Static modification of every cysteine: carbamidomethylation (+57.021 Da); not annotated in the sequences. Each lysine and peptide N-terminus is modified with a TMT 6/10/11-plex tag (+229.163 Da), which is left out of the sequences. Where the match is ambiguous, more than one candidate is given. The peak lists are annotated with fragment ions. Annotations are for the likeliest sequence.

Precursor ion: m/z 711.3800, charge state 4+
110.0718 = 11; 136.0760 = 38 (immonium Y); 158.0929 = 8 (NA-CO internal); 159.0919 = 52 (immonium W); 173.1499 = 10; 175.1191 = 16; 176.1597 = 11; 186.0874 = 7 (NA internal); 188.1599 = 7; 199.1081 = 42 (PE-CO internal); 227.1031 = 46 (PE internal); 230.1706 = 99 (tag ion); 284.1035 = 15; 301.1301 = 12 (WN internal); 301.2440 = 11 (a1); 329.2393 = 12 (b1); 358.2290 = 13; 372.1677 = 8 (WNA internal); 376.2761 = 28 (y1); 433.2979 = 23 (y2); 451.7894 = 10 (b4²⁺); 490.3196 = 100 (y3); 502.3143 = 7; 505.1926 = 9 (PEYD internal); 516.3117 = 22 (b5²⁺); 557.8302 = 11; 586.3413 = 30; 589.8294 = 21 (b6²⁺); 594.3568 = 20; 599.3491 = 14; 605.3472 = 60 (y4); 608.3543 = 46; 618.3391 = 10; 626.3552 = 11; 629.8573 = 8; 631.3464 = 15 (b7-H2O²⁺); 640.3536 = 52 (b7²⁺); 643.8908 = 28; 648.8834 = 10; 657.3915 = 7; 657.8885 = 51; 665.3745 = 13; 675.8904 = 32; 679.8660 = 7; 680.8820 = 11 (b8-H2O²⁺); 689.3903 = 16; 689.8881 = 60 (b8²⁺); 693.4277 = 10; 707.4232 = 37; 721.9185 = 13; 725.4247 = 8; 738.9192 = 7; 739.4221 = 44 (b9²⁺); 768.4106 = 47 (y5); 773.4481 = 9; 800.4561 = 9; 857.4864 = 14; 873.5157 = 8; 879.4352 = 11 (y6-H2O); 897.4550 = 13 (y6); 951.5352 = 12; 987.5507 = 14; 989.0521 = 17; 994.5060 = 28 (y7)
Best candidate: VSKEEM[Oxidation]TVVWNAPEYDGGK
Chance of being right: 99%
Modifications: oxidation on M6; Calculated mass: 2841.4827 Da; Precursor error: +2.9 ppm; Order not shown by the fragments: S2-E4, W10-A12

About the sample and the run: Source organism: Mus musculus. Sample details: material: skeletal muscle. Protease for the digest: trypsin. Acquisition instrument: Q Exactive HF.